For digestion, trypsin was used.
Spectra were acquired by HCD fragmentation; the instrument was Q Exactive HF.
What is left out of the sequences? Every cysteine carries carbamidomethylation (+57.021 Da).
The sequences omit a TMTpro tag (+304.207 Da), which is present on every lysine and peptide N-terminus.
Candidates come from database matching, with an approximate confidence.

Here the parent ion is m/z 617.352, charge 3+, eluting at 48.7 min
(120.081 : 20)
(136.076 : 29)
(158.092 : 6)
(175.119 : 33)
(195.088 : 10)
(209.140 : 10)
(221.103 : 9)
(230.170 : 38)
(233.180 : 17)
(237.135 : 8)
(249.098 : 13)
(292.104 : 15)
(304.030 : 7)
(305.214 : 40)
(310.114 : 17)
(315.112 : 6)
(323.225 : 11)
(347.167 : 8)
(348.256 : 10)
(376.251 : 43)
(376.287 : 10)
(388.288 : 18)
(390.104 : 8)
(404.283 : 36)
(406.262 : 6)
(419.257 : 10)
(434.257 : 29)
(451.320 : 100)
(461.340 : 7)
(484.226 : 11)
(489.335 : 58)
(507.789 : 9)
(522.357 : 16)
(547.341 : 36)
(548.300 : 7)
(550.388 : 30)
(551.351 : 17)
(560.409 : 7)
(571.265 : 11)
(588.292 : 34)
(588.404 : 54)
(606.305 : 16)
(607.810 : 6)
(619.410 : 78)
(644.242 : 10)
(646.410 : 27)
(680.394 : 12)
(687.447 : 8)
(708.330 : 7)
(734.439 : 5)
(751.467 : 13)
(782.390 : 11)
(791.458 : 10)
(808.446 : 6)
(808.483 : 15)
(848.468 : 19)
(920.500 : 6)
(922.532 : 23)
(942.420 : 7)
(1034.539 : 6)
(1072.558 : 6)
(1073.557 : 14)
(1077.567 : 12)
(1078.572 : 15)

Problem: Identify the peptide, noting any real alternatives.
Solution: ALVYGNHGDPAK, 99%

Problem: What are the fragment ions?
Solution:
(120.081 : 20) [unknown]
(136.076 : 29) [imm. Y]
(158.092 : 6) [unknown]
(175.119 : 33) [unknown]
(195.088 : 10) [unknown]
(209.140 : 10) [unknown]
(221.103 : 9) [unknown]
(230.170 : 38) [unknown]
(233.180 : 17) [unknown]
(237.135 : 8) [unknown]
(249.098 : 13) [unknown]
(292.104 : 15) [unknown]
(304.030 : 7) [unknown]
(305.214 : 40) [cleaved tag]
(310.114 : 17) [int(HGD)]
(315.112 : 6) [unknown]
(323.225 : 11) [unknown]
(347.167 : 8) [unknown]
(348.256 : 10) [a1]
(376.251 : 43) [b1]
(376.287 : 10) [unknown]
(388.288 : 18) [unknown]
(390.104 : 8) [unknown]
(404.283 : 36) [unknown]
(406.262 : 6) [unknown]
(419.257 : 10) [unknown]
(434.257 : 29) [unknown]
(451.320 : 100) [y1]
(461.340 : 7) [a2]
(484.226 : 11) [unknown]
(489.335 : 58) [b2]
(507.789 : 9) [unknown]
(522.357 : 16) [y2]
(547.341 : 36) [unknown]
(548.300 : 7) [unknown]
(550.388 : 30) [unknown]
(551.351 : 17) [unknown]
(560.409 : 7) [a3]
(571.265 : 11) [unknown]
(588.292 : 34) [unknown]
(588.404 : 54) [b3]
(606.305 : 16) [unknown]
(607.810 : 6) [b9-NH3(2+)]
(619.410 : 78) [y3]
(644.242 : 10) [unknown]
(646.410 : 27) [unknown]
(680.394 : 12) [unknown]
(687.447 : 8) [unknown]
(708.330 : 7) [unknown]
(734.439 : 5) [y4]
(751.467 : 13) [b4]
(782.390 : 11) [unknown]
(791.458 : 10) [y5]
(808.446 : 6) [unknown]
(808.483 : 15) [b5]
(848.468 : 19) [unknown]
(920.500 : 6) [unknown]
(922.532 : 23) [b6]
(942.420 : 7) [unknown]
(1034.539 : 6) [unknown]
(1072.558 : 6) [unknown]
(1073.557 : 14) [unknown]
(1077.567 : 12) [unknown]
(1078.572 : 15) [unknown]